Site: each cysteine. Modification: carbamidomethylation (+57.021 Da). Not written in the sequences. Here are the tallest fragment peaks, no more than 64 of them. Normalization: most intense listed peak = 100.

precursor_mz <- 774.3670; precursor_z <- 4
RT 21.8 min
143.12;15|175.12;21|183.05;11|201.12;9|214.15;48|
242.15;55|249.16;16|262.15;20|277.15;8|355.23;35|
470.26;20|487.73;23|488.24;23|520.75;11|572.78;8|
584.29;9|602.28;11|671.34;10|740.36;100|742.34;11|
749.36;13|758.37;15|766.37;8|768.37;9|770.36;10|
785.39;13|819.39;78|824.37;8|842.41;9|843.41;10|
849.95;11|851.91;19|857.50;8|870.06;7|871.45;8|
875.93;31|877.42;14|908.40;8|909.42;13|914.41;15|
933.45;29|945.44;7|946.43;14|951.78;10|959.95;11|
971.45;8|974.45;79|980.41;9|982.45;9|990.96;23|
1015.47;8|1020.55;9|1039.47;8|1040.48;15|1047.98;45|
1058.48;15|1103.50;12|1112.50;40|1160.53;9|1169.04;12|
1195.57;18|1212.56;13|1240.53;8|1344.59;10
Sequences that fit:
- (+42.01)-KALDSNSLENDDLSAPGREPGHFNPESR [0.98]
Theoretical neutral mass: 3093.4388 Da
Error: +0.0 ppm
Explained intensity: 63%
Taxon: Homo sapiens
Measured neutral mass: 3093.439 Da
Residues the ladder does not order: K1-A2, S5-N6, S14-A15, P16-E19, P20-H22, N24-E26
Matched peaks:
143.12;15 "a(1)"|175.12;21 "y(1)"|183.05;11 "?"|201.12;9 "SL internal"|214.15;48 "a(2)"|
242.15;55 "b(2)"|249.16;16 "?"|262.15;20 "y(2)"|277.15;8 "?"|355.23;35 "b(3)"|
470.26;20 "b(4)"|487.73;23 "?"|488.24;23 "?"|520.75;11 "y(9)(2+)"|572.78;8 "?"|
584.29;9 "y(16)(3+)"|602.28;11 "y(5)"|671.34;10 "b(6)"|740.36;100 "y(13)(2+)"|742.34;11 "?"|
749.36;13 "y(6)"|758.37;15 "b(7)"|766.37;8 "?"|768.37;9 "?"|770.36;10 "?"|
785.39;13 "?"|819.39;78 "y(15)(2+)"|824.37;8 "?"|842.41;9 "?"|843.41;10 "?"|
849.95;11 "?"|851.91;19 "?"|857.50;8 "?"|870.06;7 "?"|871.45;8 "b(8)"|
875.93;31 "y(16)(2+)"|877.42;14 "?"|908.40;8 "?"|909.42;13 "?"|914.41;15 "?"|
933.45;29 "y(17)(2+)"|945.44;7 "?"|946.43;14 "?"|951.78;10 "y(26)(3+)"|959.95;11 "?"|
971.45;8 "?"|974.45;79 "?"|980.41;9 "?"|982.45;9 "y(18)-NH3(2+)"|990.96;23 "y(18)(2+)"|
1015.47;8 "?"|1020.55;9 "?"|1039.47;8 "y(19)-NH3(2+)"|1040.48;15 "y(9)"|1047.98;45 "y(19)(2+)"|
1058.48;15 "?"|1103.50;12 "y(20)-H2O(2+)"|1112.50;40 "y(20)(2+)"|1160.53;9 "y(21)-NH3(2+)"|1169.04;12 "y(21)(2+)"|
1195.57;18 "?"|1212.56;13 "y(22)(2+)"|1240.53;8 "?"|1344.59;10 "b(12)"

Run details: The biological source of the sample is Homo sapiens. Protein amino groups acetylated, ubiquitin removed by USP2 catalytic core, freed lysine amines chemically tagged; ubiquitinated peptides isolated by COFRADIC fractionation; LC-MS/MS on Q Exactive. Recorded for this sample: run type: fraction series; strain: Jurkat; material: cell lysate; extract: ubiquitinated peptides (COFRADIC enrichment); method: Q Exactive. Proteins were proteolysed with trypsin. How were the ions fragmented? By HCD.